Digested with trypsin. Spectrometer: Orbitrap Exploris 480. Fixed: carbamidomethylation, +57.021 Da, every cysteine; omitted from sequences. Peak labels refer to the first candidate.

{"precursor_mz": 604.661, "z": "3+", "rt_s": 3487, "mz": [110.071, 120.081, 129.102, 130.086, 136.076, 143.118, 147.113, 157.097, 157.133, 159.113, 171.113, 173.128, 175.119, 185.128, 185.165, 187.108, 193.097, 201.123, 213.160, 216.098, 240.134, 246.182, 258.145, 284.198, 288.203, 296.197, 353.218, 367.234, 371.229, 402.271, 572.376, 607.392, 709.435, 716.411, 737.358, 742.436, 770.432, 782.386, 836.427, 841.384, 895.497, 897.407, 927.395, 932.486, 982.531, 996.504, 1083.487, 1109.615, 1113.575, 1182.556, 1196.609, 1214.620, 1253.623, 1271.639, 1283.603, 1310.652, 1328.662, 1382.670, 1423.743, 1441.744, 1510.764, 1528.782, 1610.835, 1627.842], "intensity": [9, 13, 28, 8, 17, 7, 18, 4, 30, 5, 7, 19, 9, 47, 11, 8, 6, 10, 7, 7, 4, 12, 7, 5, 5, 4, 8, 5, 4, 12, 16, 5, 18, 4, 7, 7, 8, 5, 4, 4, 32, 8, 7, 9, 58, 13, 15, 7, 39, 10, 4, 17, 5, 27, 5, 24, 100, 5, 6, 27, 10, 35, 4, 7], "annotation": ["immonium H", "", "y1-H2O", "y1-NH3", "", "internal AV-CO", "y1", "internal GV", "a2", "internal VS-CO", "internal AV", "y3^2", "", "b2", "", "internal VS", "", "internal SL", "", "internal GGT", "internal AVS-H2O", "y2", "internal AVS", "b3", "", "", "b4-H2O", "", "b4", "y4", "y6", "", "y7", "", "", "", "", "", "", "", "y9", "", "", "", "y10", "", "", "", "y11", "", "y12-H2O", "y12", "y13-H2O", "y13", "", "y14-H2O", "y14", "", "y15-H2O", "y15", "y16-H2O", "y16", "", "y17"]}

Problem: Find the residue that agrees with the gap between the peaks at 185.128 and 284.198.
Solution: The gap equals 99.070 and corresponds to valine (V), which has a residue mass of 99.068.

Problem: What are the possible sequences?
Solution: LAVSLGGTMSGEHGIGVVK (99%)

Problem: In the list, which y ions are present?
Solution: y1, y2, y3, y4, y6, y7, y9, y10, y11, y12, y13, y14, y15, y16 and y17.

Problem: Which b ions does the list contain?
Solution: b2, b3 and b4.

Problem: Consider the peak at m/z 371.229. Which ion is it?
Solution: The peak at m/z 371.229 is assigned to b4, which represents the first 4 residues (LAVS), charge 1+.